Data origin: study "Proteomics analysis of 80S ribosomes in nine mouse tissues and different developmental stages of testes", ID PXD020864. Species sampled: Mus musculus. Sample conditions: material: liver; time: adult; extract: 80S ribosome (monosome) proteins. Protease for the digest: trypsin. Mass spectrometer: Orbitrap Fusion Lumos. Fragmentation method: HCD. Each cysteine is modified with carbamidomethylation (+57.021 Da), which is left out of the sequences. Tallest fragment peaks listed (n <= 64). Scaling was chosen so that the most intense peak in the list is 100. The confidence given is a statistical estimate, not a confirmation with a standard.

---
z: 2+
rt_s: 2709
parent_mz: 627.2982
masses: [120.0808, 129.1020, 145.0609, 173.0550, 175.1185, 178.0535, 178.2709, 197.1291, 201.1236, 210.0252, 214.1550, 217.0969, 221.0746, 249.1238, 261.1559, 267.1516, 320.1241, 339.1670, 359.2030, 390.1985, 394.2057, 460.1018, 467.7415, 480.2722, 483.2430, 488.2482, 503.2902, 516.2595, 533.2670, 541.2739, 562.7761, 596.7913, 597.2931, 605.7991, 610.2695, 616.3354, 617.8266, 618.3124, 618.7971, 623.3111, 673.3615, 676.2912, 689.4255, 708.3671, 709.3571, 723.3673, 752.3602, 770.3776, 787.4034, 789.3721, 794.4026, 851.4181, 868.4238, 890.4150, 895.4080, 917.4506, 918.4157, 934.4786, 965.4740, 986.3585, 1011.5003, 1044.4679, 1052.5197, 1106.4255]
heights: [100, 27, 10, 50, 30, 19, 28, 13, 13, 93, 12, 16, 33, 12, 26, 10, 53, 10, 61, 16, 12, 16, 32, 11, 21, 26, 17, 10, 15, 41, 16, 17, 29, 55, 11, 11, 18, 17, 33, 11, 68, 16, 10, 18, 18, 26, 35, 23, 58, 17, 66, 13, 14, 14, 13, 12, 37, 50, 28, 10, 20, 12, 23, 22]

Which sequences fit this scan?
[Carbamyl]-EFFNGKEPSR (very likely)

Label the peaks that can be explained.
  120.0808 imm F
  145.0609 a_1
  173.0550 b_1
  175.1185 y_1
  320.1241 b_2
  359.2030 y_3
  394.2057 y_7++
  467.7415 y_8++
  488.2482 y_4
  541.2739 y_9++
  616.3354 y_5
  673.3615 y_6
  770.3776 y_7-NH3
  787.4034 y_7
  917.4506 y_8-NH3
  934.4786 y_8

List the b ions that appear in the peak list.
b1 and b2.

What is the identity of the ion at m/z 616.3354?
At m/z 616.3354: y_5, corresponding to the last 5 residues (KEPSR), charge 1+.

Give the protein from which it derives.
Endoplasmic reticulum chaperone BiP (Hspa5, P20029), residues 378 to 387.

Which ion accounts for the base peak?
The peak at m/z 120.0808 is assigned to imm F, which represents the immonium ion of phenylalanine.